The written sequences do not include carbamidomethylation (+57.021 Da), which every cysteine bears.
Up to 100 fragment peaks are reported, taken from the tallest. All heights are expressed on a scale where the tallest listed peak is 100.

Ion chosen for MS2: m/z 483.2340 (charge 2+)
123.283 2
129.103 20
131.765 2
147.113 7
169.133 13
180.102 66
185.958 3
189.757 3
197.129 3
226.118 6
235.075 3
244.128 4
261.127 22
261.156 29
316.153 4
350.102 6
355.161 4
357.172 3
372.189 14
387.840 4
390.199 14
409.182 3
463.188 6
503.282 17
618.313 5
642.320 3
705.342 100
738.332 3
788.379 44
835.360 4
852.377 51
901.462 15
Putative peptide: IM(ox)SDIENK
Est. probability: 99%
Next best: none close
Theoretical neutral mass: 964.4535 Da | Mass error: -0.1 ppm | Intensity explained: 73% | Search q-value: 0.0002 | Source protein: Cell division cycle and apoptosis regulator protein 1 (LOC113499337, A0A7E5W4N0) | Position in protein: 249-256 | Organism: Trichoplusia ni
Interpreted peaks: y6 at 705.342, y7 at 852.377, y7-CH4SO at 788.379, y2 at 261.156, b2 at 261.127, y1-H2O at 129.103, y4 at 503.282, y3 at 390.199, y3-H2O at 372.189, y1 at 147.113, int M(ox)SD at 350.102, b4 at 463.188, y5 at 618.313, y2-NH3 at 244.128, int SDI at 316.153, y7-NH3 at 835.360, int M(ox)S at 235.075, b2-CH4SO at 197.129

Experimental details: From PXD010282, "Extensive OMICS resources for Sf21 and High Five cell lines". The study's record names Spodoptera frugiperda and Trichoplusia ni. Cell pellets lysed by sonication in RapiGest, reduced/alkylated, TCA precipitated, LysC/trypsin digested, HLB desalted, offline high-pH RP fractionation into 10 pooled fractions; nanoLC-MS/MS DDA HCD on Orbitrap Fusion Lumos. Conditions of this sample: strain: High Five; material: cells; extract: tryptic peptides, high pH reversed-phase prefractionated; method: MaxQuant Andromeda peak list, HCD FTMS. Digest: trypsin. The software merged each recognised isotope cluster into one peak at charge 1.